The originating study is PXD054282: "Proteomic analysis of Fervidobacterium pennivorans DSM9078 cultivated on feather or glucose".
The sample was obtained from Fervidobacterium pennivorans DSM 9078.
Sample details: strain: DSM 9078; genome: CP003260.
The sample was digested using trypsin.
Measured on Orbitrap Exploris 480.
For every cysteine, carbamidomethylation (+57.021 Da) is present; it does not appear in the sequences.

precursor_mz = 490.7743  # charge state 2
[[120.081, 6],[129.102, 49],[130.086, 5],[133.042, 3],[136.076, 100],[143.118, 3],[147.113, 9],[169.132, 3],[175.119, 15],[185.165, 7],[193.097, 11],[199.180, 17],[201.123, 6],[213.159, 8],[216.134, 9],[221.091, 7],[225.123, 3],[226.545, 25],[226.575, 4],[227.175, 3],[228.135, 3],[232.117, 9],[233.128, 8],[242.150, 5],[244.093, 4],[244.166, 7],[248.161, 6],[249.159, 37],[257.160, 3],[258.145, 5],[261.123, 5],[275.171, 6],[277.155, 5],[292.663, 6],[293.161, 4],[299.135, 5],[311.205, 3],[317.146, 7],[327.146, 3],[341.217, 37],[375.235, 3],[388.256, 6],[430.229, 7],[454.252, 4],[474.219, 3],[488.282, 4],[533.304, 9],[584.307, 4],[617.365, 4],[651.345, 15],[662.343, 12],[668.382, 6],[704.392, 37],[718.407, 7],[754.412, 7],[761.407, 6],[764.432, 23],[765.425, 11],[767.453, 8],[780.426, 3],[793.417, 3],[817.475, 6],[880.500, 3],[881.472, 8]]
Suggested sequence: YLSTQLQK
Estimated probability: 99%
Mods: none
Calculated mass: 979.5338 Da
Mass error: +0.2 ppm
Intensity explained: 44%
Bonds covered: 6 of 7
Protein: Domain HDIG-containing protein (Ferpe_1607, H9UDS3)
Residues: 34-41
Residues the ladder does not order: T4-Q5
Assignments: y1-H2O at 129.10, y1-NH3 at 130.09, imm. Y at 136.08, y1 at 147.11, a2 at 249.16, y2-H2O at 257.16, y2-NH3 at 258.15, y2 at 275.17, b2 at 277.16, internal STQ-H2O at 299.14, internal STQ at 317.15, y3 at 388.26, internal LSTQ at 430.23, y5 at 617.37, y6 at 704.39, y7 at 817.48